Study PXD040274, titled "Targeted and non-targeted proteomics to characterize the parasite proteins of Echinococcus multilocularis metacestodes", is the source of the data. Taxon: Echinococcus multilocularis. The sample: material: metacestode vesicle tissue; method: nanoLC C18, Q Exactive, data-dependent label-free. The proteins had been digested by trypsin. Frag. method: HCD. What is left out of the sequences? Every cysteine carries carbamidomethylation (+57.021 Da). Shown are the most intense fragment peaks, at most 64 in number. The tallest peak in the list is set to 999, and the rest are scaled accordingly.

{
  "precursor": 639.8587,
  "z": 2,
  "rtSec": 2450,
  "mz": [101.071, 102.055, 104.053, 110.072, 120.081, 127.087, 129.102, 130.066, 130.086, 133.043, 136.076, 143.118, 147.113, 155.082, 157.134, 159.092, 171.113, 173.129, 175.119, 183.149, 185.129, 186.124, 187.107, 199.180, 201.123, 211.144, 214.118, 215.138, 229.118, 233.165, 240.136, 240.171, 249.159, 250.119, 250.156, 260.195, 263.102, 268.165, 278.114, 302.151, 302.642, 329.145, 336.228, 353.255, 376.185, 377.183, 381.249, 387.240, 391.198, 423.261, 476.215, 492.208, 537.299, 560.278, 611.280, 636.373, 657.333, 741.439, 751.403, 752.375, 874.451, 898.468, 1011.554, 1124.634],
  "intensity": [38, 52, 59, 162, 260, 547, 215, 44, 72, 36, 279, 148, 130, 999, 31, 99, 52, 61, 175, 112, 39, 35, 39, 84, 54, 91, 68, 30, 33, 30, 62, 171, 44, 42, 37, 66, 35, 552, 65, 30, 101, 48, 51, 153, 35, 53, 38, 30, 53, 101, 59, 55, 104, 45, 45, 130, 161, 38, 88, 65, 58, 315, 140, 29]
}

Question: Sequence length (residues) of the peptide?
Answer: A total of 11 residues.

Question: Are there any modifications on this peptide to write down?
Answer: No, nothing to report.

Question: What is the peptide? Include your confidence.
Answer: GPLIFDVNYLK
Reliability: very strong
Other possibilities: -

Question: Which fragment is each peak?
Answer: 155.082 b(2), 268.165 b(3), 127.087 a(2), 898.468 y(7), 136.076 Imm-Y, 120.081 Imm-F, 129.102 y(1)-H2O, 240.171 a(3), 353.255 a(4), 1011.554 y(8), 147.113 y(1), 636.373 y(5), 183.149 internal PL-CO, 537.299 y(4), 423.261 y(3), 211.144 internal PL, 751.403 y(6), 130.086 y(1)-NH3, 214.118 internal VN, 260.195 y(2), 278.114 internal NY, 476.215 internal FDVN, 492.208 internal DVNY, 377.183 internal VNY, 391.198 internal NYL, 329.145 internal DVN, 250.119 internal NY-CO, 381.249 b(4), 250.156 b(3)-H2O, 376.185 internal IFD, 186.124 internal VN-CO, 263.102 internal FD, 1124.634 y(9)

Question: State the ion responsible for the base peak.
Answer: Ion b(2) is the peak at m/z 155.082: the first 2 residues (GP), charge 1+.

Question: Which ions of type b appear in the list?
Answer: b2, b3 and b4.

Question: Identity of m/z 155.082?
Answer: The ion at m/z 155.082 is b(2), corresponding to the first 2 residues (GP), charge 1+.

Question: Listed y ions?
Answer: y1, y2, y3, y4, y5, y6, y7, y8 and y9.